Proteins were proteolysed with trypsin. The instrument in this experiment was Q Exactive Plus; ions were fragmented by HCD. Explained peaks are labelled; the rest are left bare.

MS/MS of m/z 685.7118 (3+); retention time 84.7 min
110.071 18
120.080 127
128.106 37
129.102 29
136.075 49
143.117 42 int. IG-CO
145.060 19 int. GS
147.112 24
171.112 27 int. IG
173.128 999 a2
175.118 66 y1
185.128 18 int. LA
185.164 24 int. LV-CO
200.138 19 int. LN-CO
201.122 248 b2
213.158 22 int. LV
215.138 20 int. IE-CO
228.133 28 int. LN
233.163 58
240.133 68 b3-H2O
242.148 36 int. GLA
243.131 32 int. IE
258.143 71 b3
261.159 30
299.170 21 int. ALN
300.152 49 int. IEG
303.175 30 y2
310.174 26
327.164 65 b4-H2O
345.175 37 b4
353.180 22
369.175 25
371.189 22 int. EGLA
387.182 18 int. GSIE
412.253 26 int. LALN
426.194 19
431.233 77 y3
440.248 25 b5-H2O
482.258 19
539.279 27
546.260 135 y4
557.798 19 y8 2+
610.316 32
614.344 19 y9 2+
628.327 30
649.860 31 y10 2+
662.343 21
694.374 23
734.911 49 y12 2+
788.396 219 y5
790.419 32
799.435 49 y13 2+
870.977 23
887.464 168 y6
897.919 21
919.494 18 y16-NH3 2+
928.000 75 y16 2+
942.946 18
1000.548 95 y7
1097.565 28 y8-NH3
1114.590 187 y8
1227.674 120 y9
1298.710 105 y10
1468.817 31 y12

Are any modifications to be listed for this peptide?
Yes, the following: a diglycine remnant of ubiquitin on K14.

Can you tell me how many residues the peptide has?
The peptide is 18 residues long.

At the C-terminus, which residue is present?
The residue is arginine (R).

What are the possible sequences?
  SIGSIEGLALNLVK[GG]DQQR (0.99)

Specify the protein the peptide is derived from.
OVARIAN TUMOR DOMAIN-containing deubiquitinating enzyme 2 (OTU2, Q9LPT6), residues 148 to 165.